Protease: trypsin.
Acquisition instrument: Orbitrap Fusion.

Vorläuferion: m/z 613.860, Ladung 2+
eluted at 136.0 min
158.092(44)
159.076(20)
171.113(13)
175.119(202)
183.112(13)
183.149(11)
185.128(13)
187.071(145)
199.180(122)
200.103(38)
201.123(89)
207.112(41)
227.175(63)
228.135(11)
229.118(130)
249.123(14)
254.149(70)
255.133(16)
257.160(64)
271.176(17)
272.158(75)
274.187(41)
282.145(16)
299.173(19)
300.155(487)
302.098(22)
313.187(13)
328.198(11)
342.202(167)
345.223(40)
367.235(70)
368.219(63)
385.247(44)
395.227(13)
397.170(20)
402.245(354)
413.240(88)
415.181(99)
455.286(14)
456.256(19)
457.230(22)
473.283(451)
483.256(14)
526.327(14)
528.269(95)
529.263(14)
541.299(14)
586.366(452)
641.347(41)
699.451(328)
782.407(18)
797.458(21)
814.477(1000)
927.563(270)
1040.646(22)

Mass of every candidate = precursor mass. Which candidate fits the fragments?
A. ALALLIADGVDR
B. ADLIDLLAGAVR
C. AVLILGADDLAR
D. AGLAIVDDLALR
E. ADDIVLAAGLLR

Chosen: B (ADLIDLLAGAVR).

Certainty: 0.99
Fragment annotation: 175.12 (y1), 274.19 (y2), 345.22 (y3), 402.25 (y4), 473.28 (y5), 586.37 (y6), 699.45 (y7), 814.48 (y8), 927.56 (y9), 1040.65 (y10), 187.07 (b2), 300.16 (b3), 413.24 (b4), 528.27 (b5), 641.35 (b6), 158.09 (y1-NH3), 257.16 (y2-NH3), 328.20 (y3-NH3), 456.26 (y5-NH3), 797.46 (y8-NH3), 282.15 (b3-H2O), 395.23 (b4-H2O), 159.08 (a2), 272.16 (a3), 385.25 (a4), 171.11 (int(AV)), 185.13 (int(LA)), 199.18 (int(LI-CO)), 200.10 (int(AGA)), 201.12 (int(DL-CO)), 227.18 (int(LI)), 228.14 (int(GAV)), 229.12 (int(DL)), 299.17 (int(AGAV)), 313.19 (int(LAGA)), 342.20 (int(DLI)), 455.29 (int(LIDL)), 457.23 (int(DLID))